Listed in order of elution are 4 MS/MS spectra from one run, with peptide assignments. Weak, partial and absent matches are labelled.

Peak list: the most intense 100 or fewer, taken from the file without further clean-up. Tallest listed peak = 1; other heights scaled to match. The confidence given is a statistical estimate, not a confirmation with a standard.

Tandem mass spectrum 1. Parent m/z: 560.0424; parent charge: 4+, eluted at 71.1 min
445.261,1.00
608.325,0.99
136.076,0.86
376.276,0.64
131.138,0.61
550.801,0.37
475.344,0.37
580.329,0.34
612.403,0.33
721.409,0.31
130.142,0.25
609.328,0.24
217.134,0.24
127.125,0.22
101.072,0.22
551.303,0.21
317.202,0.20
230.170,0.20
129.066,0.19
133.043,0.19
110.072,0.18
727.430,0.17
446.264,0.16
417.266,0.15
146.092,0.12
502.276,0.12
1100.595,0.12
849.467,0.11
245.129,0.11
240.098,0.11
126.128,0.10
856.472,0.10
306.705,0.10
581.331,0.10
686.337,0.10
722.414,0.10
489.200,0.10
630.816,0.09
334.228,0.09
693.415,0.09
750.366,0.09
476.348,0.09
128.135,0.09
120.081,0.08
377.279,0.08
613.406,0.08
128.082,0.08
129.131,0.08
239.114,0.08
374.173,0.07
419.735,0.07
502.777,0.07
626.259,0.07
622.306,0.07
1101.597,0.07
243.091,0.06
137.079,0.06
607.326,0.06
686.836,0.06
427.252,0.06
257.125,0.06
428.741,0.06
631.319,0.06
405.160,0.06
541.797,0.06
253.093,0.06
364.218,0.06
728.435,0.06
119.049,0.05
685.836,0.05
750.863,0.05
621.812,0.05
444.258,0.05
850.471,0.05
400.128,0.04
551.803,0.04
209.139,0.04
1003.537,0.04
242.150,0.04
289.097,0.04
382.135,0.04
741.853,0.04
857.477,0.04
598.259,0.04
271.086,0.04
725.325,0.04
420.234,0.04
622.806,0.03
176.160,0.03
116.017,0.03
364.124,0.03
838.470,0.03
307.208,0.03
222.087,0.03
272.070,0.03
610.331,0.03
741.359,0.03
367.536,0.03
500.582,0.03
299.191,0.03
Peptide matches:
1. (+229.16)-SQYLQQC(+57.02)PFEDHVK(+229.16) | 0.99
Elemental formula: C94[13C]8H155N23[15N]2O29S | Precursor neutral mass: 2236.140 Da
Explained peaks:
445.26: b2
608.33: b3
136.08: immonium Y
376.28: y1
131.14: tag reporter
550.80: y7^2+
475.34: y2
580.33: a3
612.40: y3
721.41: b4
130.14: tag reporter
609.33: b3 13C
217.13: int(PF-28)
127.13: tag reporter
101.07: immonium Q
551.30: y7^2+ 13C
317.20: b1
230.17: tag ion
133.04: immonium C(cam)
110.07: immonium H
727.43: y4
446.26: b2 13C
417.27: a2
502.28: y6^2+
1100.60: y7
849.47: b5
245.13: int(PF)
126.13: tag reporter
856.47: y5
306.71: y3^2+
581.33: a3 13C
686.34: y9-17^2+
722.41: b4 13C
489.20: int(PFED)
630.82: y8^2+
693.42: a4
750.37: y10-17^2+
476.35: y2 13C
128.14: tag reporter
120.08: immonium F
377.28: y1 13C
613.41: y3 13C
129.13: tag reporter
374.17: int(PFE)
419.74: y5-18^2+
502.78: y6^2+ 13C
626.26: int(PFEDH)
622.31: y8-17^2+
1101.60: y7 13C
137.08: immonium Y 13C
686.84: y9-17^2+ 13C
427.25: b2-18
257.13: int(QQ)
428.74: y5^2+
631.32: y8^2+ 13C
405.16: int(C(+57.02)PF)
541.80: y7-18^2+
253.09: int(DH)
364.22: y4^2+
728.44: y4 13C
685.84: y9-18^2+
750.86: y10-17^2+ 13C
621.81: y8-18^2+
850.47: b5 13C
551.80: y7^2+ 13C2
1003.54: y6
242.15: int(LQ)
289.10: int(QC(+57.02))
382.14: int(EDH)
857.48: y5 13C
725.33: int(PFEDHV)
420.23: y5-18^2+ 13C
622.81: y8-17^2+ 13C
364.12: int(EDH-18)
838.47: y5-18
307.21: y3^2+ 13C
610.33: b3 13C2
367.54: y7^3+

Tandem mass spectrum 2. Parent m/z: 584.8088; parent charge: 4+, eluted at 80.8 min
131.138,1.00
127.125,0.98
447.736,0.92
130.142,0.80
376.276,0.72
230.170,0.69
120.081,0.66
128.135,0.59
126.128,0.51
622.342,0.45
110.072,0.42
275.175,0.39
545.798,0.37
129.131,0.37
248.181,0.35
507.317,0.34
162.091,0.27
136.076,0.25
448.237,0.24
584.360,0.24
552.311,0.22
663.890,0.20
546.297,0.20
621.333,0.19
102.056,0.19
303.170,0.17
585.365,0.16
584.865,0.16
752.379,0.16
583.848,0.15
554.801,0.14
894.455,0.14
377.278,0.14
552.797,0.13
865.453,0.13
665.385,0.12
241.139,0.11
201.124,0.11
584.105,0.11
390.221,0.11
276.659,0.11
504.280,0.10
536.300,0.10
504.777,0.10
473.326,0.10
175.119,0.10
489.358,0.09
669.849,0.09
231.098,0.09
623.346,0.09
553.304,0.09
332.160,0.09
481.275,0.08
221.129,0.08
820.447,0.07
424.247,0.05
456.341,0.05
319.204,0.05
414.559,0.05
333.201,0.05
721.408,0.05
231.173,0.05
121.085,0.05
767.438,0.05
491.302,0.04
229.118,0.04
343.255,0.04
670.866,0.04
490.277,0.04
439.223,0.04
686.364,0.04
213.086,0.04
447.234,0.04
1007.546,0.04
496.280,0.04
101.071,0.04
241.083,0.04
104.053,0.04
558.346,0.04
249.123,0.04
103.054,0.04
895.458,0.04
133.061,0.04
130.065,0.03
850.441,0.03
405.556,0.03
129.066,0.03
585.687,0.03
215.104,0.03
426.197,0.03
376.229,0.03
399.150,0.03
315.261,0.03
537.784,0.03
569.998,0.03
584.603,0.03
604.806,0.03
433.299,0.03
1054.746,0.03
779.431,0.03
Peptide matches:
1. (+229.16)-GHGAINDLTFTEEVDMK(+229.16) with an M+1 precursor | 0.99
Elemental formula: C96[13C]8H165N23[15N]2O33S | Precursor neutral mass: 2335.206 Da (M+1 peak)
Explained peaks:
131.14: tag reporter
127.13: tag reporter
447.74: b7^2+
130.14: tag reporter
376.28: y1
230.17: tag ion
120.08: immonium F
128.14: tag reporter
126.13: tag reporter
622.34: y3
110.07: immonium H
545.80: b9-18^2+
129.13: tag reporter
507.32: y2
448.24: b7^2+ 13C
552.31: b4
546.30: b9-18^2+ 13C
102.06: immonium E
554.80: b9^2+
894.46: b7
377.28: y1 13C
665.39: b5
241.14: b3^2+
201.12: int(DL-28)
390.22: b6^2+
276.66: b4^2+
504.28: b8^2+
669.85: b11-18^2+
231.10: int(TE)
623.35: y3 13C
481.28: b3
221.13: int(TF-28)
424.25: b2
333.20: b5^2+
721.41: y4
231.17: tag ion 13C
121.09: immonium F 13C
229.12: int(DL)
439.22: b7-17^2+
213.09: int(TE-18)
1007.55: b8
101.07: int(GA-28)
104.05: immonium M
249.12: int(TF)
895.46: b7 13C
850.44: y5
129.07: int(GA)
215.10: int(VD)
779.43: b6

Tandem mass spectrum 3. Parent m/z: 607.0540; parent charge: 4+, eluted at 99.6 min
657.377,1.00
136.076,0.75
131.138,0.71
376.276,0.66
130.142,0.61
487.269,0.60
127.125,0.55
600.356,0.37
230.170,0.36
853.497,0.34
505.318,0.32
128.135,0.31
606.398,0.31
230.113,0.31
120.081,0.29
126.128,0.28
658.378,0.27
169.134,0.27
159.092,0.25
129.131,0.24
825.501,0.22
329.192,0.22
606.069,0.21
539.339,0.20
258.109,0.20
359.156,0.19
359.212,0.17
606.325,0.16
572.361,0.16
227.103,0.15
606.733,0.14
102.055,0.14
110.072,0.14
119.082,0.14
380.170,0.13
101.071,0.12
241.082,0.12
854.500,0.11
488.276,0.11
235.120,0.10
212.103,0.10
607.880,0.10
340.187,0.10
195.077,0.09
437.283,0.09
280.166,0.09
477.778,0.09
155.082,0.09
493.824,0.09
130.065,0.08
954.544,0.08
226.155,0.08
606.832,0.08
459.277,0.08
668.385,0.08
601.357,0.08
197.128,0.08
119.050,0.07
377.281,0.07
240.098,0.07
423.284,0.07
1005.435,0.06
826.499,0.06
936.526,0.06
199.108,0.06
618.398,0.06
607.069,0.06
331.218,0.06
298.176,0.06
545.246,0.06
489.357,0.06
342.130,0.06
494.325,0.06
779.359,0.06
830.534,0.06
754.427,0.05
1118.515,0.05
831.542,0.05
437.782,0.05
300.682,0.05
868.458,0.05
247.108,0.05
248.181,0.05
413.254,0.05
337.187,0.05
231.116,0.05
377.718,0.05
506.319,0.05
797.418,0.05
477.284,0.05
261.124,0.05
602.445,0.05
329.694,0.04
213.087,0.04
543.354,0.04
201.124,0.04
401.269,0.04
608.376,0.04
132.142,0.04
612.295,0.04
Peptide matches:
1. HPYFYAPELLYYAEEYK(+229.16) | 0.99
Elemental formula: C117[13C]4H162N21[15N]O31 | Precursor neutral mass: 2424.187 Da
Explained peaks:
136.08: immonium Y
131.14: tag reporter
376.28: y1
130.14: tag reporter
127.13: tag reporter
230.17: tag ion
128.14: tag reporter
120.08: immonium F
126.13: tag reporter
129.13: tag reporter
539.34: y2
102.06: immonium E
110.07: immonium H
380.17: b3-18
235.12: b2
340.19: int(PEL)
668.39: y3
377.28: y1 13C
1005.44: b8
545.25: b4
779.36: b6
1118.52: b9
868.46: y5
797.42: y4
132.14: tag reporter 13C

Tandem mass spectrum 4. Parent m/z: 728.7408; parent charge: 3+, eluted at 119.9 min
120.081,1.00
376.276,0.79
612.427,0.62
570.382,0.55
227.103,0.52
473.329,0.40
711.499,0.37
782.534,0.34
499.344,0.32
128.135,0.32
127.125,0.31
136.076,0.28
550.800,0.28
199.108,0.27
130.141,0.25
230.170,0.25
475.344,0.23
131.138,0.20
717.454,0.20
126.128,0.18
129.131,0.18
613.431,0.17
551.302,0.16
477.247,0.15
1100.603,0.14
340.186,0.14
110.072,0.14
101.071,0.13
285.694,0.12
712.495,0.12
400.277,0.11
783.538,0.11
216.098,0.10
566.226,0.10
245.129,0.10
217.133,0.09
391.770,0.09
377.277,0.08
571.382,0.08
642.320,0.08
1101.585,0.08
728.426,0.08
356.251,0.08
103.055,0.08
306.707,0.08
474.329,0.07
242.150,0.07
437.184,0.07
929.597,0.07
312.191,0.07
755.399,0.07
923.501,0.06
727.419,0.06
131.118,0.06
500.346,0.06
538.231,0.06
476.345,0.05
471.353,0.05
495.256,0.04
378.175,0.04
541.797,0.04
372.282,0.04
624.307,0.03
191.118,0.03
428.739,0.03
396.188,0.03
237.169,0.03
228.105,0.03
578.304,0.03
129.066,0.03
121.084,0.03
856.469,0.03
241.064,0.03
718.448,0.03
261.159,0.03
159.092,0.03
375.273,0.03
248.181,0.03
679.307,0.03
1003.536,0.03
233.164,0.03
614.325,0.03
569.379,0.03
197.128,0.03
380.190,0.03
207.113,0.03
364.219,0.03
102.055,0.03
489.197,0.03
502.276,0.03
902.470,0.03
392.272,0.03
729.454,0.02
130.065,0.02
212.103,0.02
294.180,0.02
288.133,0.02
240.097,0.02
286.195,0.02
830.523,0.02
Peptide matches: not identified
Precursor neutral mass: 2183.201 Da

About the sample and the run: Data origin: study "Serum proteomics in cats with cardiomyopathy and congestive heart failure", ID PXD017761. The sample comes from Felis catus. The study looks for serum protein biomarkers of feline primary cardiomyopathy with congestive heart failure. Serum from cats with cardiomyopathy and congestive heart failure, cats with asymptomatic cardiomyopathy and healthy cats was compared by TMT-based quantitative proteomics. Each run is a TMT sixplex pool of five samples plus a pooled internal standard. Sample conditions: material: serum. The enzyme used for digestion was trypsin. The experiment used Q Exactive as its mass spectrometer.